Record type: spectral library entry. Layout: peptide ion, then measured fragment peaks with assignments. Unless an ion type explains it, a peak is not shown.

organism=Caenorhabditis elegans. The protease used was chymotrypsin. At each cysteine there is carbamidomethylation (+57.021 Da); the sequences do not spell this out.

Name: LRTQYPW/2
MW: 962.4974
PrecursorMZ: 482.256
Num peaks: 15
136.0759 157 Y immonium
159.0924 43 W immonium
205.0975 116 y1
230.1141 25 int TQ
253.1663 89 b2-17
270.1931 39 b2
284.1398 15 y2-18
302.1506 543 y2
354.2141 15 b3-17
371.2406 48 b3
471.3048 114 a4
499.3001 379 b4
634.3680 999 a5
645.3365 25 b5-17
662.3630 401 b5
How sure: confident

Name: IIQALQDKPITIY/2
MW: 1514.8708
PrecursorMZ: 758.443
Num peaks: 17
136.0757 388 Y immonium
182.0812 337 y1
199.1804 999 a2
227.1753 414 b2
295.1646 209 y2
312.1921 254 int PIT
313.1873 565 int IQA
355.2346 655 b3
372.1875 200 int QDK
426.2722 566 b4
485.2730 154 int LQDK
537.3042 151 y9-17^2
539.3570 191 b5
782.4368 143 b7
849.4822 155 y7
977.5463 190 y8
1090.6260 146 y9
How sure: confident

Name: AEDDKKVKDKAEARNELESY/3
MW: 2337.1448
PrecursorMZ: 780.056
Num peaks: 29
173.0922 470 a2
182.0813 999 y1
201.0872 372 b2
244.1294 210 int DK
251.1028 109 y2-18
269.1135 715 y2
372.2249 111 int DKK
431.1417 173 b4
687.3314 178 b6
768.3893 135 b7-18
786.4017 259 b7
981.4648 272 y8
1029.5210 127 b9
1110.5110 357 y9
1157.6199 120 b10
1181.5455 413 y10
1309.6384 223 y11
1424.6692 173 y12
1552.7622 155 y13
1799.9305 144 a16
1827.9205 338 b16
1908.0198 117 y16
1913.0117 232 a17
1941.0078 289 b17
2042.0507 156 a18
2070.0513 562 b18
2138.0649 109 y18
2139.0752 224 b19-18
2157.0837 193 b19
How sure: confident

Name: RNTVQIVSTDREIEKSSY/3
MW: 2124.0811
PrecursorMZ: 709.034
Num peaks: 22
182.0813 363 y1
215.1393 138 int EI-28
216.0984 212 int NT
243.1342 191 int EI
269.1134 345 y2
471.2680 234 b4
599.3271 487 b5
684.4146 136 a6
703.0324 137 parent-18^3
712.4117 408 b6
756.9135 121 b13^2
928.9944 110 b16^2
1114.5868 218 b10
1314.6160 194 y11
1399.7314 229 b12
1613.8630 378 a14
1641.8602 808 b14
1752.9265 163 b15-17
1769.9531 999 b15
1828.9972 116 a16
1838.9728 466 b16-18
1856.9891 255 b16
How sure: confident